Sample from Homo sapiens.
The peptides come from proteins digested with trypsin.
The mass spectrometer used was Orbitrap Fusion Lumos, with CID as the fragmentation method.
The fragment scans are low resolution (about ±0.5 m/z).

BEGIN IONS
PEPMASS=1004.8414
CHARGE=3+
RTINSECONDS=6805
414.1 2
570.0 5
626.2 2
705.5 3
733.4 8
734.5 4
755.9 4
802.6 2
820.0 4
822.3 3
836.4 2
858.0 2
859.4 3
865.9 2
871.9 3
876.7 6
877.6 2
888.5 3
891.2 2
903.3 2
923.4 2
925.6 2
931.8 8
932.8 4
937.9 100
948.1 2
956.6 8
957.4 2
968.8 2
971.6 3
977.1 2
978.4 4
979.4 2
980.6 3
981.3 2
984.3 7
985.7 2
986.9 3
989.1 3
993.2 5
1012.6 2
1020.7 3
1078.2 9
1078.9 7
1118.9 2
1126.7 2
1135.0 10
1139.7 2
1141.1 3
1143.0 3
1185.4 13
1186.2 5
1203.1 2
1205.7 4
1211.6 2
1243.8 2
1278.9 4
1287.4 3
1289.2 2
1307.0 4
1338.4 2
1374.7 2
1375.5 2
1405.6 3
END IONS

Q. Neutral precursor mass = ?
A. It comes to 3011.502 Da, via (m/z − 1.00728) × 3.

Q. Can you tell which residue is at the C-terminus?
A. Lysine, symbol K.

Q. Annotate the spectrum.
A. 733.4: y4 | 570.0: y8^2 | 705.5: y11^2 | 755.9: y12^2 | 820.0: y13^2 | 876.7: y14^2 | 956.6: y15^2 | 1020.7: y16^2 | 1078.2: y17^2 | 1135.0: y18^2 | 1185.4: y19^2 | 1374.7: b12 | 802.6: b14^2 | 937.9: b17^2 | 931.8: y23-H2O^3 or y23-NH3^3 | 734.5: y4 13C | 1375.5: b12 13C

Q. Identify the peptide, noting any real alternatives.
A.
  TTPTGWTLDQC(cam)IQTGVDNPGHPFIK(tmt) | 99%

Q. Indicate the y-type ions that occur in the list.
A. y4, y8, y11, y12, y13, y14, y15, y16, y17, y18 and y19.

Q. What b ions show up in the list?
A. b12, b14 and b17.